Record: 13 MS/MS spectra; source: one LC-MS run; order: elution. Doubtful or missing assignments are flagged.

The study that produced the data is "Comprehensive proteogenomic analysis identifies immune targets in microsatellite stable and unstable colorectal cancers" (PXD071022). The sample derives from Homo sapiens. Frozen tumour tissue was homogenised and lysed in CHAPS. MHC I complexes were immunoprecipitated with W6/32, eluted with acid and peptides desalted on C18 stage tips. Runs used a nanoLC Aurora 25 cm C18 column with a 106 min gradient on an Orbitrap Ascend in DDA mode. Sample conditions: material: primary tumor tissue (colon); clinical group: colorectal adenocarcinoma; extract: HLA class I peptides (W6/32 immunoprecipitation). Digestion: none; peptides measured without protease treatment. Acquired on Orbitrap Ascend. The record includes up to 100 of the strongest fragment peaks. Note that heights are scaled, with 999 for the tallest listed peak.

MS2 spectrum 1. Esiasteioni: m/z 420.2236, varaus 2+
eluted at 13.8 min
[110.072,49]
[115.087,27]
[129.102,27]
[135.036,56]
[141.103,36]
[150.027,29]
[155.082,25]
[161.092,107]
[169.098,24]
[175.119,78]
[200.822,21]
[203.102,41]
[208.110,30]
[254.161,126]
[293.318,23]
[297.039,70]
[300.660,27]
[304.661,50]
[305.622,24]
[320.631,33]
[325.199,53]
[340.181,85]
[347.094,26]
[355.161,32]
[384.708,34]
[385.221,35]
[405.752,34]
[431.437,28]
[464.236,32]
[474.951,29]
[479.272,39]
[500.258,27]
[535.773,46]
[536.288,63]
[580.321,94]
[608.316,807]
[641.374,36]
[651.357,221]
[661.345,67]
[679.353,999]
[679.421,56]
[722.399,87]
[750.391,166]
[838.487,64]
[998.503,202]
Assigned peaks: 161.09 -> y2, 254.16 -> b2, 325.20 -> b3, 479.27 -> b5, 608.32 -> b6, 304.66 -> b6++, 679.35 -> b7, 340.18 -> b7++, 750.39 -> b8, 661.35 -> b7-H2O, 580.32 -> a6, 651.36 -> a7, 722.40 -> a8, 141.10 -> int PA-CO, 155.08 -> int PG, 169.10 -> int PA, 355.16 -> int APGE
Leading candidate: RPAPGEAAA (confident)
Modified residues: none
Theoretical neutral mass: 838.4297 Da

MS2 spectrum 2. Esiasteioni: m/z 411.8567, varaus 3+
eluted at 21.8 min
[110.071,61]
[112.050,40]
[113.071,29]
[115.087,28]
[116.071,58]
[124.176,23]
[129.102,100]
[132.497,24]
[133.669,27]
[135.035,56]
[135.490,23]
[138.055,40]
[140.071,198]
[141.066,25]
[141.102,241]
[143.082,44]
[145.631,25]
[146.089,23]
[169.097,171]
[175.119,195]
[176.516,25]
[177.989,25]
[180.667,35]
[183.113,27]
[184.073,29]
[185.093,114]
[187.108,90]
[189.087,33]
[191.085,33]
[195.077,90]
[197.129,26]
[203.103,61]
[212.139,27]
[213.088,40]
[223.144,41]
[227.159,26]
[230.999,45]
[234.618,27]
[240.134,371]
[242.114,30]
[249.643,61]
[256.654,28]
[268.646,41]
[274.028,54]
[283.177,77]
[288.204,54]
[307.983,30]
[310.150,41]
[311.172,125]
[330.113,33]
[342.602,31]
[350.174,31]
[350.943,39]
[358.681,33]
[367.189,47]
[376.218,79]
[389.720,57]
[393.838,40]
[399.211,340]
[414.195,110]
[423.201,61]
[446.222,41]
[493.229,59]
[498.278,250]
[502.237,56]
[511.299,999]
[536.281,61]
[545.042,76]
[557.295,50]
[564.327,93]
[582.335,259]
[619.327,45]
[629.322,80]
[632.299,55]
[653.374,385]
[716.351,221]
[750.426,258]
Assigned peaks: 175.12 -> y1, 399.21 -> y3, 498.28 -> y4, 249.64 -> y4++, 629.32 -> y5, 716.35 -> y6, 358.68 -> y6++, 423.20 -> y7++, 502.24 -> y9++, 414.20 -> y7-H2O++, 493.23 -> y9-H2O++, 213.09 -> b2-H2O, 203.10 -> a2, 110.07 -> imm. H
Leading candidate: ETGTESMVSHR (confident)
Modified residues: none
Theoretical neutral mass: 1232.5456 Da

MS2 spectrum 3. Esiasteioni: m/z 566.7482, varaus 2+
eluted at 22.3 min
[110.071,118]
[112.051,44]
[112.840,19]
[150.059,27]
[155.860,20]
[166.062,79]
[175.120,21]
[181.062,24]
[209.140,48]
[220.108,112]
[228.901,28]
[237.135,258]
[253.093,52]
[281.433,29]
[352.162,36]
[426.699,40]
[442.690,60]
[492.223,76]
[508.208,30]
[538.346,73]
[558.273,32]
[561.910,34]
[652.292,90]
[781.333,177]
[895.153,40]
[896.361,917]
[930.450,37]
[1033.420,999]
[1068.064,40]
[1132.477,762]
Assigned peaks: 150.06 -> y1, 652.29 -> y5, 781.33 -> y6, 896.36 -> y7, 1033.42 -> y8, 237.14 -> b2, 352.16 -> b3, 426.70 -> b7++, 492.22 -> b8++, 508.21 -> y8-H2O++, 209.14 -> a2, 253.09 -> int HD, 110.07 -> imm. H
Leading candidate: VHDESRQMM (confident)
Modified residues: none
Theoretical neutral mass: 1131.4801 Da

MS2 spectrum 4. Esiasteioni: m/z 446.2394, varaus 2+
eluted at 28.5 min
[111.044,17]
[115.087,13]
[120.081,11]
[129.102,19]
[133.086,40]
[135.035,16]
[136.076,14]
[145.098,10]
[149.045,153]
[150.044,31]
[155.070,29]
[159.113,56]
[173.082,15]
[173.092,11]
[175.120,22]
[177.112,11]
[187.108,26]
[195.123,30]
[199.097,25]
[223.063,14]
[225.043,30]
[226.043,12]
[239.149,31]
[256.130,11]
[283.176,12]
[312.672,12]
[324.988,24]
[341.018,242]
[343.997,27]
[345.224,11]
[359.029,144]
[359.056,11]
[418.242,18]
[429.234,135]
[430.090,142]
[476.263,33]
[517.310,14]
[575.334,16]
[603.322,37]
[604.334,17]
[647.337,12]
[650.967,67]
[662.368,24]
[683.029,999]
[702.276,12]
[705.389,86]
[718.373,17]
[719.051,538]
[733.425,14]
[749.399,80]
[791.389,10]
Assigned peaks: 175.12 -> y1, 345.22 -> y3, 476.26 -> y4, 575.33 -> y5, 662.37 -> y6, 749.40 -> y7, 115.09 -> a2
Leading candidate: AASSVMVAR (probable)
Modified residues: none
Theoretical neutral mass: 890.4644 Da

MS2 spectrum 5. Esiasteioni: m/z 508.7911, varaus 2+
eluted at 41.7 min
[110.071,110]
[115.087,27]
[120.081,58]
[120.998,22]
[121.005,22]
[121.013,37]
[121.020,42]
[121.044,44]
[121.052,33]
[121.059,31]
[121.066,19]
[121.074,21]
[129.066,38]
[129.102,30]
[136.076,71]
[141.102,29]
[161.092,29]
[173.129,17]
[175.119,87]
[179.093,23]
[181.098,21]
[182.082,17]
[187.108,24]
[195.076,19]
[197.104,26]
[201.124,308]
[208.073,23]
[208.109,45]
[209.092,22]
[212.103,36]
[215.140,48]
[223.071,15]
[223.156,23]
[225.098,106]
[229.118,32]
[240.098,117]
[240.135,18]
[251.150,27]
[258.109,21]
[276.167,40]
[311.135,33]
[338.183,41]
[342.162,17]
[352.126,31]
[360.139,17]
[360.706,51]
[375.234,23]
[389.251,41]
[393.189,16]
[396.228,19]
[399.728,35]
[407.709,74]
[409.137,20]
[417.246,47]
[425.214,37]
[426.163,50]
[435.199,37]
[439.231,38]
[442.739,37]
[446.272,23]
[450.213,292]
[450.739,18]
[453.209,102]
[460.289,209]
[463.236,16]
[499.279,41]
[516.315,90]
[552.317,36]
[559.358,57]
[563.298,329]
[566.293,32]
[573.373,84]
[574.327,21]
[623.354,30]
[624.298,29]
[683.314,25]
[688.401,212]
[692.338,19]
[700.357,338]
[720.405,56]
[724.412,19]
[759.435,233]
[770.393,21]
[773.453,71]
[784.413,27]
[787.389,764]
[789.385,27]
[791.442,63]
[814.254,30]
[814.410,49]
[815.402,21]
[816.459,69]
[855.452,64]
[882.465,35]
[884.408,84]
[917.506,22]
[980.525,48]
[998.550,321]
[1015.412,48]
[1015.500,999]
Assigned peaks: 175.12 -> y1, 375.23 -> y3, 446.27 -> y4, 559.36 -> y5, 688.40 -> y6, 816.46 -> y7, 917.51 -> y8, 201.12 -> b2, 399.73 -> y7-H2O++, 450.74 -> y8-NH3++, 173.13 -> a2
Leading candidate: VTQELAISR (probable)
Modified residues: none
Theoretical neutral mass: 1015.5662 Da
Another precursor seems to contribute: DISHIGSMR (2+, m/z 508.25): 229.12 -> b2, 393.19 -> y3, 450.21 -> y4, 453.21 -> b4, 563.30 -> y5, 566.29 -> b5, 700.36 -> y6, 787.39 -> y7

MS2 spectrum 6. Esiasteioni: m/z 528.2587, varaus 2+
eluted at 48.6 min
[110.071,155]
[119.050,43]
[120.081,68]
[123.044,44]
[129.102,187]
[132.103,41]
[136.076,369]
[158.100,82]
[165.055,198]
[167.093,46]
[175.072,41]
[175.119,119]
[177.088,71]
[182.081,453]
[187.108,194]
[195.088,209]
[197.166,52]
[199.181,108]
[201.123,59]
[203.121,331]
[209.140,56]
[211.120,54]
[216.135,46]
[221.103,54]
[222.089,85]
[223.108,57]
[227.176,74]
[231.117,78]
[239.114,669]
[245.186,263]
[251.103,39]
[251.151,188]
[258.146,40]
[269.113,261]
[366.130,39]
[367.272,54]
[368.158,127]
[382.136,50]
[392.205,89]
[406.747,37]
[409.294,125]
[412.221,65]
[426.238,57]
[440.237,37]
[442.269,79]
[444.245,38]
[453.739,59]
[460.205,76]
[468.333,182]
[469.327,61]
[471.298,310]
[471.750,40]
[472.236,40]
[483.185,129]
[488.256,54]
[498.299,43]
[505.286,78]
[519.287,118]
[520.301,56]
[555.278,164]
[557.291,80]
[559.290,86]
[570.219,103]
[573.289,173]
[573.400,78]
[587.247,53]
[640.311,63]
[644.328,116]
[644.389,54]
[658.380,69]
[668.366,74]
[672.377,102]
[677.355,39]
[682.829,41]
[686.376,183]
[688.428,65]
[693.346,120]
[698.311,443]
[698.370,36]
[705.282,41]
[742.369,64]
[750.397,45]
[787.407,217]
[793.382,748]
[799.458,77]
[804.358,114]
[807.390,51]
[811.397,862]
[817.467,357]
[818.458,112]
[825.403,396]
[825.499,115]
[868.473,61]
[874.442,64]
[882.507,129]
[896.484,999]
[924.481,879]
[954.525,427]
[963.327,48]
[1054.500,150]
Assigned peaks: 182.08 -> y1, 269.11 -> y2, 825.40 -> y7, 924.48 -> y8, 231.12 -> b2, 488.26 -> b4, 559.29 -> b5, 672.38 -> b6, 787.41 -> b7, 874.44 -> b8, 251.10 -> y2-H2O, 366.13 -> y3-H2O, 807.39 -> y7-H2O, 453.74 -> y8-H2O++, 203.12 -> a2, 442.27 -> int KEAI, 136.08 -> imm. Y
Leading candidate: MVKEAIDSY (confident)
Modified residues: none
Theoretical neutral mass: 1054.5005 Da
Another precursor seems to contribute: THEDSKILL (2+, m/z 528.29): 132.10 -> y1, 239.11 -> b2, 245.19 -> y2, 368.16 -> b3, 483.19 -> b4, 570.22 -> b5, 573.40 -> y5, 688.43 -> y6, 698.31 -> b6, 811.40 -> b7, 817.47 -> y7, 954.53 -> y8

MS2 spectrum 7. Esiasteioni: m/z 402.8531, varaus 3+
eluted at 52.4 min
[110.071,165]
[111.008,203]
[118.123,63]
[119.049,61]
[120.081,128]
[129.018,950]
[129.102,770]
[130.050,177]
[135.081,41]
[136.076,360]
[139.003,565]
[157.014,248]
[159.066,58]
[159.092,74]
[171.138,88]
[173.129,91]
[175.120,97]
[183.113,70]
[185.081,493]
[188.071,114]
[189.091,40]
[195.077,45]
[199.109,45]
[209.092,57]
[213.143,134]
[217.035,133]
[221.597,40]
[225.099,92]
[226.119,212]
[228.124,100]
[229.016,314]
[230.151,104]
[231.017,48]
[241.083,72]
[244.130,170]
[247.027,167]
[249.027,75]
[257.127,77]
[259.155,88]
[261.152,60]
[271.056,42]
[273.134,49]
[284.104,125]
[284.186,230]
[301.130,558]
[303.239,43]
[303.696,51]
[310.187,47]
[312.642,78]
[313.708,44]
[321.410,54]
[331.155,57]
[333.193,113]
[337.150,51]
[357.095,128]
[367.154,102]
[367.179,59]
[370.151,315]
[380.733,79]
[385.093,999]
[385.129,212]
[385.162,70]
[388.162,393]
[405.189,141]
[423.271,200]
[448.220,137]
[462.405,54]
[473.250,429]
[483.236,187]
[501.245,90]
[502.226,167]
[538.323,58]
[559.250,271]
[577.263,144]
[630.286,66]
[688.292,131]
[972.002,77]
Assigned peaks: 333.19 -> y2, 448.22 -> y3, 577.26 -> y4, 301.13 -> b2, 388.16 -> b3, 501.25 -> b4, 630.29 -> b5, 559.25 -> y4-H2O, 688.29 -> y5-H2O, 370.15 -> b3-H2O, 483.24 -> b4-H2O, 273.13 -> a2, 473.25 -> a4, 110.07 -> imm. H, 136.08 -> imm. Y, 159.09 -> imm. W
Leading candidate: YHSIEEDKW (confident)
Modified residues: none
Theoretical neutral mass: 1205.5353 Da

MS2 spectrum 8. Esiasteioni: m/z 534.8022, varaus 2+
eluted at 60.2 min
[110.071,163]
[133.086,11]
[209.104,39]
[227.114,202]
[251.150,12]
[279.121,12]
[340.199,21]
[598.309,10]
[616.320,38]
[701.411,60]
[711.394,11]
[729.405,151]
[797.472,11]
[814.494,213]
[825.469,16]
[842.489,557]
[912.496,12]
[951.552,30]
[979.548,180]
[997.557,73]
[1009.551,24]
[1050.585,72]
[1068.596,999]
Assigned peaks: 227.11 -> y2, 340.20 -> y3, 912.50 -> y8, 616.32 -> b5, 729.41 -> b6, 842.49 -> b7, 979.55 -> b8, 209.10 -> y2-H2O, 598.31 -> b5-H2O, 711.39 -> b6-H2O, 825.47 -> b7-NH3, 701.41 -> a6, 814.49 -> a7, 951.55 -> a8, 1068.60 -> precursor, 251.15 -> int IH, 110.07 -> imm. H
Leading candidate: RPFQSIIHA (possible) or RPFQSLIHA (possible)
Leucine and isoleucine cannot be told apart here.

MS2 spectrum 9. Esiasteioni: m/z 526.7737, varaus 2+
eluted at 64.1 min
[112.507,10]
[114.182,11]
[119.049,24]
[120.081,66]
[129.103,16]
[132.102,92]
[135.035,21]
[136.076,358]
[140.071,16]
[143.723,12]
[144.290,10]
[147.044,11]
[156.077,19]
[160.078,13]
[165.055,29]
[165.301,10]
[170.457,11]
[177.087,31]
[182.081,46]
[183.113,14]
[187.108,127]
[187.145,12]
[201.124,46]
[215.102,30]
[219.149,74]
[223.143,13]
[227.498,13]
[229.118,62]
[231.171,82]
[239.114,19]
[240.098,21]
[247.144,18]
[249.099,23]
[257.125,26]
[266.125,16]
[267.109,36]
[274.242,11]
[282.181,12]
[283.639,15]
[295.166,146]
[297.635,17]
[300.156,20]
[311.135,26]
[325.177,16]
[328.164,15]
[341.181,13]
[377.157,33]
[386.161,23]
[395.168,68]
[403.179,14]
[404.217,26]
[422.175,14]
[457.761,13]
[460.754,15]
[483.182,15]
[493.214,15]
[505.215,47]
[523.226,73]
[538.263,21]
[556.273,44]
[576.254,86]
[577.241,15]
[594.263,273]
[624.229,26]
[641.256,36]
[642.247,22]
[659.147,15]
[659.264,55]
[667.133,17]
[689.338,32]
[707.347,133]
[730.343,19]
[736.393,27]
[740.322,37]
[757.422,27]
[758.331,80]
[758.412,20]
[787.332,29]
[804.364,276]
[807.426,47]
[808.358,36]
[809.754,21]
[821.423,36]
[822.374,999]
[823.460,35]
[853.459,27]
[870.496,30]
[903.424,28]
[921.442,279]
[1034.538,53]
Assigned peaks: 132.10 -> y1, 231.17 -> y2, 267.11 -> b2, 395.17 -> b3, 523.23 -> b4, 594.26 -> b5, 297.64 -> b5++, 707.35 -> b6, 822.37 -> b7, 921.44 -> b8, 249.10 -> b2-H2O, 377.16 -> b3-H2O, 505.22 -> b4-H2O, 576.25 -> b5-H2O, 577.24 -> b5-NH3, 689.34 -> b6-H2O, 804.36 -> b7-H2O, 403.18 -> b7-NH3++, 903.42 -> b8-H2O, 239.11 -> a2, 187.11 -> int DV-CO, 201.12 -> int LD-CO, 215.10 -> int DV, 229.12 -> int LD, 257.13 -> int QQ, 266.13 -> int HQ, 300.16 -> int ALD, 328.16 -> int QQA
Leading candidate: EHQQALDVL (confident)
Modified residues: none
Theoretical neutral mass: 1051.5298 Da

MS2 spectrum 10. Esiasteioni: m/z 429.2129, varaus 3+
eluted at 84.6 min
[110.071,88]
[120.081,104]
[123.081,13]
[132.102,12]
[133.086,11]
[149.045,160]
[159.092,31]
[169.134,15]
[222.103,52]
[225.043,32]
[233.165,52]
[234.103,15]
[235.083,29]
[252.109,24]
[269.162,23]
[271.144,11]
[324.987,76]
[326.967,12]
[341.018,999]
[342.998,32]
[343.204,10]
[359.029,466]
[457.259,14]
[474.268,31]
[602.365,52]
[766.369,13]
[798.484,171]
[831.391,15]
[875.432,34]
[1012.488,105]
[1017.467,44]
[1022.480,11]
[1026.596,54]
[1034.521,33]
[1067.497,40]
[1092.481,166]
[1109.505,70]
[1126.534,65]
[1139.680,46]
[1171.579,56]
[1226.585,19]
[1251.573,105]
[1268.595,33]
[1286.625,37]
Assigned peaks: 132.10 -> y1, 269.16 -> y2, 1034.52 -> y7, 1171.58 -> y8, 252.11 -> b2, 831.39 -> b6, 1017.47 -> b7, 235.08 -> b2-NH3, 110.07 -> imm. H, 120.08 -> imm. F, 159.09 -> imm. W
Leading candidate: NHERFFWHL (probable)
Modified residues: none
Theoretical neutral mass: 1284.6152 Da

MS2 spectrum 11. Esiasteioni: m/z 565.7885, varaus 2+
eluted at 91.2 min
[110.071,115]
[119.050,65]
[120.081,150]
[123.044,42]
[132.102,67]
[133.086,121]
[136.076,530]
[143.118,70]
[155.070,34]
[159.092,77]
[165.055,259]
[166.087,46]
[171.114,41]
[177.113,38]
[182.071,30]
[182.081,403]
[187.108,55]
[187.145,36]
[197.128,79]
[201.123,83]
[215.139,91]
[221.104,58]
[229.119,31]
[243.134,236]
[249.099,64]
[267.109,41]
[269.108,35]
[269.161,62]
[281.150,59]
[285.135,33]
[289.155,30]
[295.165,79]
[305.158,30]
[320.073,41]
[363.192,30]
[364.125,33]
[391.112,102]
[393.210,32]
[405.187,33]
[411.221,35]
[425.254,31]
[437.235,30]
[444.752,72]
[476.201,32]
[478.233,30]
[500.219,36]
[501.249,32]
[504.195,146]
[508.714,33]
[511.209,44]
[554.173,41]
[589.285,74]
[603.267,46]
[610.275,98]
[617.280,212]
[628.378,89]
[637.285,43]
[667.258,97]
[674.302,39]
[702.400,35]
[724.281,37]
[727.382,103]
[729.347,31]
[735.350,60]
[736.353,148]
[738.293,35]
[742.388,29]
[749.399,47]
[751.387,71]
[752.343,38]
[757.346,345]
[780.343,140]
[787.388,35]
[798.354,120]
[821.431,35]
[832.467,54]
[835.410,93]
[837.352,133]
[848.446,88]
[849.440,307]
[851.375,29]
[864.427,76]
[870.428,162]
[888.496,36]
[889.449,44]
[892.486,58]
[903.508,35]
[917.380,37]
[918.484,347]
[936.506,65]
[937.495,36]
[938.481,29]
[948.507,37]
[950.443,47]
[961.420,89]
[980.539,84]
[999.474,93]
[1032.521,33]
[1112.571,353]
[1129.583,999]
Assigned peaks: 132.10 -> y1, 269.11 -> b2, 511.21 -> b4, 610.28 -> b5, 757.35 -> b6, 870.43 -> b7, 999.47 -> b8, 243.13 -> y2-H2O, 729.35 -> a6, 110.07 -> imm. H, 120.08 -> imm. F
Leading candidate: MHNQVFIEL (probable)
Modified residues: none
Theoretical neutral mass: 1129.5590 Da

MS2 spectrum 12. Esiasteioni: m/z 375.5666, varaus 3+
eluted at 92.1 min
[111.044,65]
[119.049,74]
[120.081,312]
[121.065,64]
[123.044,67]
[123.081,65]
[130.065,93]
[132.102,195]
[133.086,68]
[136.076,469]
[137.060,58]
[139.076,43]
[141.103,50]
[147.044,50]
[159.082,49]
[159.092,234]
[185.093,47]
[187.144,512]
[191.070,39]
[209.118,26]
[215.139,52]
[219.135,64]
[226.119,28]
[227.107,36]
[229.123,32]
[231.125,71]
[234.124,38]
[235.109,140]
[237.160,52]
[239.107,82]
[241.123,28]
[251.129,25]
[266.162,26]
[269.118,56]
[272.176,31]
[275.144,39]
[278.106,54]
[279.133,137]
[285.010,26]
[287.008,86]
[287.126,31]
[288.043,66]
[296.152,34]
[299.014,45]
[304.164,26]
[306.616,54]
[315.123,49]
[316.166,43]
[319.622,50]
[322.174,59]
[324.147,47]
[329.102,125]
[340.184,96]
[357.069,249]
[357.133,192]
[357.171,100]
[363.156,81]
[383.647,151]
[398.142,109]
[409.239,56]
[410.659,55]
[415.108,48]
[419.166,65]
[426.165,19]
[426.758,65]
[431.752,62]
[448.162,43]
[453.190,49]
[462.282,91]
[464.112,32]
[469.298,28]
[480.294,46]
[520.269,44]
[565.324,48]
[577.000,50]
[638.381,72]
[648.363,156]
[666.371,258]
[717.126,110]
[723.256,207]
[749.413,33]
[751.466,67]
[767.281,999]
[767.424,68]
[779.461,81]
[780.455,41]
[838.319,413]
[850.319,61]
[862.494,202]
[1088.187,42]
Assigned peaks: 132.10 -> y1, 215.14 -> b2, 480.29 -> b4, 666.37 -> b5, 779.46 -> b6, 462.28 -> b4-H2O, 648.36 -> b5-H2O, 862.49 -> b7-H2O, 431.75 -> b7-H2O++, 187.14 -> a2, 638.38 -> a5, 751.47 -> a6, 565.32 -> int IKHW, 159.09 -> imm. W
Leading candidate: TIKHWITII (confident)
Modified residues: none
Theoretical neutral mass: 1123.6754 Da

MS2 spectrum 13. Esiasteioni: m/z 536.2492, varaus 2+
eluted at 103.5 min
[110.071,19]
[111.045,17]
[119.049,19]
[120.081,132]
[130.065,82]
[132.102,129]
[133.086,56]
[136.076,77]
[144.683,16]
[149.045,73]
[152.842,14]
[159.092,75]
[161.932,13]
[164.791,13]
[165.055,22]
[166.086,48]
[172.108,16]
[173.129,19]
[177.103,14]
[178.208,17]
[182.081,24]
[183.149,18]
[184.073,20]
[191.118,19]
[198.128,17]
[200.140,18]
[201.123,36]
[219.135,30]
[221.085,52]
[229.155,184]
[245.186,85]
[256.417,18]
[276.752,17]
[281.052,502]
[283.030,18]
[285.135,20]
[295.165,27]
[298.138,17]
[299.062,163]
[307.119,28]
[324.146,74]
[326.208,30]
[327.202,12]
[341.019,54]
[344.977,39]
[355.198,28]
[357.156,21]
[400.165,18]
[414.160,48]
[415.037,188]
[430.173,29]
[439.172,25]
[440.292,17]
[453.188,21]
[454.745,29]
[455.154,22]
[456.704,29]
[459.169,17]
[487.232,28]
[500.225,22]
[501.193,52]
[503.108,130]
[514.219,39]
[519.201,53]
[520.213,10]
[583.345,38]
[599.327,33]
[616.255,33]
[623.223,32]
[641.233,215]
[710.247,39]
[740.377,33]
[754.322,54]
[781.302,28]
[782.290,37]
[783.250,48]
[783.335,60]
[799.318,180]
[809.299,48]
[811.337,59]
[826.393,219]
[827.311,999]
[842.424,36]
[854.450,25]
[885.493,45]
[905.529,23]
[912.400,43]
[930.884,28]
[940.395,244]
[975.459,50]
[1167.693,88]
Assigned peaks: 132.10 -> y1, 245.19 -> y2, 324.15 -> b2, 439.17 -> b3, 641.23 -> b5, 827.31 -> b6, 414.16 -> b6++, 940.40 -> b7, 623.22 -> b5-H2O, 809.30 -> b6-H2O, 799.32 -> a6, 912.40 -> a7, 455.15 -> int HDSD, 110.07 -> imm. H, 159.09 -> imm. W
Leading candidate: WHDSDWIL (probable)
Modified residues: none
Theoretical neutral mass: 1070.4821 Da